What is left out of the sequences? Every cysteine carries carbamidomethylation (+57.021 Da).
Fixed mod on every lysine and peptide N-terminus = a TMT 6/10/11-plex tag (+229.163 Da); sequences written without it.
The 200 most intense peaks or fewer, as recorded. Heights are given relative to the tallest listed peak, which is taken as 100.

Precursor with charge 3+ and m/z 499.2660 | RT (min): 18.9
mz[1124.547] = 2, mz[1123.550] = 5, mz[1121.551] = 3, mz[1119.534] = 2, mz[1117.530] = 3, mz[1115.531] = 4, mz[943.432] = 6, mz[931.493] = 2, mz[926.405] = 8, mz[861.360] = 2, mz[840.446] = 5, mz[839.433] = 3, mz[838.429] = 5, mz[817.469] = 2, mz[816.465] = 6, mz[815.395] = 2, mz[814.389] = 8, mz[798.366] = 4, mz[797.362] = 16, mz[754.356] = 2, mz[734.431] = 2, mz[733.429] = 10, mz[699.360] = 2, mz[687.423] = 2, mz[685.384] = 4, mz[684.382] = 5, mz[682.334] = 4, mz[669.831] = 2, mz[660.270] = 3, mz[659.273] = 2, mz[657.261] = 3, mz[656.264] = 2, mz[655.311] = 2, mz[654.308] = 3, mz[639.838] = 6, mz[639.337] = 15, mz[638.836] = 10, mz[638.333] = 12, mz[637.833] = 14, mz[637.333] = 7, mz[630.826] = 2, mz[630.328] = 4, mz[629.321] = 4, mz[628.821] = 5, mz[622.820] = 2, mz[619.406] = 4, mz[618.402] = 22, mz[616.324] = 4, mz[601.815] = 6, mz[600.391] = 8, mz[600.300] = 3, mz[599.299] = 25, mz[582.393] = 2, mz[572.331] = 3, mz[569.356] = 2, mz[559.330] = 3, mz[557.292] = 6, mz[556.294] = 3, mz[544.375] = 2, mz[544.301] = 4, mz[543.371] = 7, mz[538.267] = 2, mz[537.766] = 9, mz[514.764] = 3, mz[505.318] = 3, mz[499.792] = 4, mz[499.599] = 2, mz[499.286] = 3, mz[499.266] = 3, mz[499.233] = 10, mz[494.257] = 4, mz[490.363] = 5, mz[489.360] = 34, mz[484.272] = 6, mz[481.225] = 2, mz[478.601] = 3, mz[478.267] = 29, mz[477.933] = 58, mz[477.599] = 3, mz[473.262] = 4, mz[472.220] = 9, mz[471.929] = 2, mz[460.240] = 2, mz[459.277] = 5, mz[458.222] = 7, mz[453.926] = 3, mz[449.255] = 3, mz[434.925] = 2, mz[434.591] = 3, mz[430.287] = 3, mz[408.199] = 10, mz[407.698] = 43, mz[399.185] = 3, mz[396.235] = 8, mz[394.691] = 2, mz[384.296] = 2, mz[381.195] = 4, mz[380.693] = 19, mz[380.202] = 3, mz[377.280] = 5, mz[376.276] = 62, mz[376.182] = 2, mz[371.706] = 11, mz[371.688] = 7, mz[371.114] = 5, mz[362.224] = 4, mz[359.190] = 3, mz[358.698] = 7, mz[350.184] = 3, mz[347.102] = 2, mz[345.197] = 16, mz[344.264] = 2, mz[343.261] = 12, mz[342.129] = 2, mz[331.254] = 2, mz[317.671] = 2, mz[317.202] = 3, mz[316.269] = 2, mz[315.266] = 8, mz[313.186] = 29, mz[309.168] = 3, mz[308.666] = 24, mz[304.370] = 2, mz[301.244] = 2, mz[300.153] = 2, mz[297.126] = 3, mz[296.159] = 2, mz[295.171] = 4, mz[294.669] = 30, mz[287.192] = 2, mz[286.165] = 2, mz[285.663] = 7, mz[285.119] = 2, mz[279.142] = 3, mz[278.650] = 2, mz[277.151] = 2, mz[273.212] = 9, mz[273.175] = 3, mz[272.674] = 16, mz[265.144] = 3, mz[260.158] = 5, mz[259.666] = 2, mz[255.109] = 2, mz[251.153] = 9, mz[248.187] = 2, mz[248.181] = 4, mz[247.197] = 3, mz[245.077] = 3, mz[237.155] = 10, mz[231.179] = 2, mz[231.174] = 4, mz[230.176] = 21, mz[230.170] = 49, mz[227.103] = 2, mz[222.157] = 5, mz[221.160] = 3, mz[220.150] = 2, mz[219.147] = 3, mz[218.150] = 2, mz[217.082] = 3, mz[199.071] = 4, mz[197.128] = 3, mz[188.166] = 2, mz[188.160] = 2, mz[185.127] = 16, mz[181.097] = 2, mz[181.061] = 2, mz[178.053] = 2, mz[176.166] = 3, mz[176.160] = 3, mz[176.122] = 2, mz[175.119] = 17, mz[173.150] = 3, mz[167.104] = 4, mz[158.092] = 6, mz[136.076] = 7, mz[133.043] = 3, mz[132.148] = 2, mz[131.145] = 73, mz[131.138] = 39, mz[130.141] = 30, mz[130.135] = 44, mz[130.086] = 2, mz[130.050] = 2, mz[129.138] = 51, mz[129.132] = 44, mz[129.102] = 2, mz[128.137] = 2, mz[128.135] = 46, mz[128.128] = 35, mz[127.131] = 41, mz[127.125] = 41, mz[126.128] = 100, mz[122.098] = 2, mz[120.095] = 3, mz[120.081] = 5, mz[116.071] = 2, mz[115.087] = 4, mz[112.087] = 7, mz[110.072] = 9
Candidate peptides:
* DRDM[Oxidation]DELK [99%]
Modified residues: oxidation on M4 | Calculated monoisotopic mass: 1494.7754 Da | Mass error: +0.5 ppm | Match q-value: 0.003 | Protein: Sodium/potassium-transporting ATPase subunit alpha-1 (ATP1A1, P05023) | Position in protein: 29-36 | Protein's organism: Homo sapiens | Precursor neutral mass: 1494.776 Da | Stretches of unproven order: none
Identified fragments: 376.276: y1, 489.360: y2, 618.402: y3, 733.429: y4, 345.197: b1, 251.153: b2 2+, 616.324: b3, 308.666: b3 2+, 600.391: y3-H2O, 816.465: y5-CH4SO, 931.493: y6-CH4SO, 484.272: b2-NH3, 599.299: b3-NH3, 300.153: b3-NH3 2+, 699.360: b4-CH4SO, 814.389: b5-CH4SO, 861.360: b5-NH3, 943.432: b6-CH4SO, 317.202: a1, 477.933: p-CH4SO 3+, 499.266: p 3+, 112.087: imm R-NH3, 230.170: tag ion, 126.128: tag reporter, 127.125: tag reporter, 127.131: tag reporter, 128.128: tag reporter, 128.135: tag reporter, 128.137: tag reporter, 129.132: tag reporter, 129.138: tag reporter, 130.135: tag reporter, 130.141: tag reporter, 131.138: tag reporter, 131.145: tag reporter, 132.148: tag reporter isotope, 231.174: tag ion isotope, 309.168: b3 2+ isotope, 377.280: y1 isotope, 478.267: p-CH4SO 3+ isotope, 478.601: p-CH4SO 3+ 2nd isotope, 490.363: y2 isotope, 499.599: p 3+ isotope, 600.300: b3-NH3 isotope, 619.406: y3 isotope, 734.431: y4 isotope, 815.395: b5-CH4SO isotope, 817.469: y5-CH4SO isotope

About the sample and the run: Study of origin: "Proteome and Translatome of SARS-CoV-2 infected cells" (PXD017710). Sampled organism(s): Homo sapiens. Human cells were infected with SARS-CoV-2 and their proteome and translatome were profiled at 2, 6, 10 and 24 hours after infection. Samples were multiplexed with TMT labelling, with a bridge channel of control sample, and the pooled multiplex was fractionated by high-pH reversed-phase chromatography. Conditions of this sample: run type: fraction series; material: cells; fraction: 1. Enzyme: trypsin. Fragmentation was carried out by HCD, with Q Exactive HF as the instrument.